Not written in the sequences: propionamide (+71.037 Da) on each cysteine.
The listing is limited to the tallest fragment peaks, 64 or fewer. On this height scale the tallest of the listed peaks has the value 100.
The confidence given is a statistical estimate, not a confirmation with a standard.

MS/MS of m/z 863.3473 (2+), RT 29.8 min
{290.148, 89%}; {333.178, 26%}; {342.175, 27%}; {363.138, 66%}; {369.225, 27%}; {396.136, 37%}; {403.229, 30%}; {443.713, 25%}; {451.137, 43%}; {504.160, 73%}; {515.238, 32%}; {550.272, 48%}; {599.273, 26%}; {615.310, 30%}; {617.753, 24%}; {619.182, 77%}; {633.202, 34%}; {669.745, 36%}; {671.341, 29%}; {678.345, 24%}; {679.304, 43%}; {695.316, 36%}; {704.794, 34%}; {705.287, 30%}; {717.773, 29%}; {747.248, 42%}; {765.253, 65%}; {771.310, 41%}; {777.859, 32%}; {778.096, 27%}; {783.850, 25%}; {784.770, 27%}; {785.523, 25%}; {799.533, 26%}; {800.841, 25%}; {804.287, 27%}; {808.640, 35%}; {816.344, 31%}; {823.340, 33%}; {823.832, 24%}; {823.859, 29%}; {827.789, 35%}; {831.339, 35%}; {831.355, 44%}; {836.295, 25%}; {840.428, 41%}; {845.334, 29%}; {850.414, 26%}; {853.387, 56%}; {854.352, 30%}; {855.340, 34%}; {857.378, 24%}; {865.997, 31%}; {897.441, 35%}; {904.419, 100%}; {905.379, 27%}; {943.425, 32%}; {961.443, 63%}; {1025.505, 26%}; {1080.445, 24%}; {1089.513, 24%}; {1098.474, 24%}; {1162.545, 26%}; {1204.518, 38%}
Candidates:
  EGMGM[Oxidation]DQGPQEM[Oxidation]IDR | 95%
Modified residues: oxidation on M5 and oxidation on M12
Intensity explained: 39%
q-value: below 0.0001
Measured neutral mass: 1724.680 Da
Fragment ions: 290.15 [y2] | 403.23 [y3] | 443.71 [y7-18^2] | 504.16 [b5-18] | 550.27 [y4] | 615.31 [y5-64] | 619.18 [b6-18] | 679.30 [y5] | 704.79 [y12^2] | 747.25 [b7-18] | 765.25 [b7] | 854.35 [p-18^2] | 897.44 [y8-64] | 904.42 [y7] | 943.43 [y8-18] | 961.44 [y8] | 1025.51 [y9-64] | 1089.51 [y9] | 1204.52 [y10]

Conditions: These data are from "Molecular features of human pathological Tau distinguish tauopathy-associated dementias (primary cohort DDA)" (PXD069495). Sampled organism(s): Homo sapiens. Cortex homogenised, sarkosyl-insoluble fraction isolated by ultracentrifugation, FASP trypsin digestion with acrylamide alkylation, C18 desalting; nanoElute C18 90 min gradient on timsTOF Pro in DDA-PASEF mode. Conditions of this sample: material: cerebral cortex; clinical group: chronic traumatic encephalopathy; extract: sarkosyl-insoluble fraction. Digest: trypsin. Which instrument? timsTOF Pro.